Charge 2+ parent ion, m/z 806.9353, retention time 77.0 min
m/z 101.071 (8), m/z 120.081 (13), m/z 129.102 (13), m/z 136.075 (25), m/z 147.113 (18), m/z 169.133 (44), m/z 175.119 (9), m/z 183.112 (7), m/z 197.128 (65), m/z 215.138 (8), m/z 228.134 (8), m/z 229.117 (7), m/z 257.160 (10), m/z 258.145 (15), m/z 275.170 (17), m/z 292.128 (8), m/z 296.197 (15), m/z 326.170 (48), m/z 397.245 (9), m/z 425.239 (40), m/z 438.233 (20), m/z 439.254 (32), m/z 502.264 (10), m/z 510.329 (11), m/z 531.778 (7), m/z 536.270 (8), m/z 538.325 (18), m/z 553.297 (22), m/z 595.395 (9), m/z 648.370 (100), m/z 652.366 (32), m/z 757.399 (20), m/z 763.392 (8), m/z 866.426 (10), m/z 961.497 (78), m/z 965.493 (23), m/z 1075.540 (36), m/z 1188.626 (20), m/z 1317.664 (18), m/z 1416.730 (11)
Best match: VPVELNPTDPLYQK [confident]
Mods: none
Molecular formula: C74H117N17O23
Mass error: +3.2 ppm
Intensity explained: 92%
Bond coverage: 11 of 13
Protein: protein-histidine N-methyltransferase (Mp_7g19620, A0AAF6C1H8)
Residues: 369-382
Taxon: Marchantia polymorpha
Neutral mass: 1611.856 Da
Residues whose order the peaks leave open: P7-T8, P10-L11
Fragment matches: 101.071 Imm-Q, 129.102 y1-H2O+, 136.075 Imm-Y, 147.113 y1+, 169.133 a2+, 197.128 b2+, 228.134 internal LN, 229.117 internal VE, 257.160 y2-H2O+, 258.145 y2-NH3+, 275.170 y2+, 292.128 internal YQ, 296.197 b3+, 326.170 internal PVE, 397.245 a4+, 425.239 b4+, 438.233 y3+, 439.254 internal PVEL, 502.264 internal PLYQ, 510.329 a5+, 538.325 b5+, 553.297 internal PVELN, 648.370 y5+, 652.366 b6+, 757.399 y13++, 763.392 y6+, 961.497 y8+, 965.493 b9+, 1075.540 y9+, 1188.626 y10+, 1317.664 y11+, 1416.730 y12+

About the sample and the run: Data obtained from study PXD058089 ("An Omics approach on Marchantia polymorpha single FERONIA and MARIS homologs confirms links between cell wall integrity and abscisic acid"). Sample organism: Marchantia polymorpha. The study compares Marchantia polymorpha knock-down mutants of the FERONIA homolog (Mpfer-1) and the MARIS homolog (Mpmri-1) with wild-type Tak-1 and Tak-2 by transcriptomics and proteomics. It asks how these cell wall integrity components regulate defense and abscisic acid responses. The enzyme used for digestion was trypsin. Fragmentation by HCD; spectra measured on Q Exactive Plus.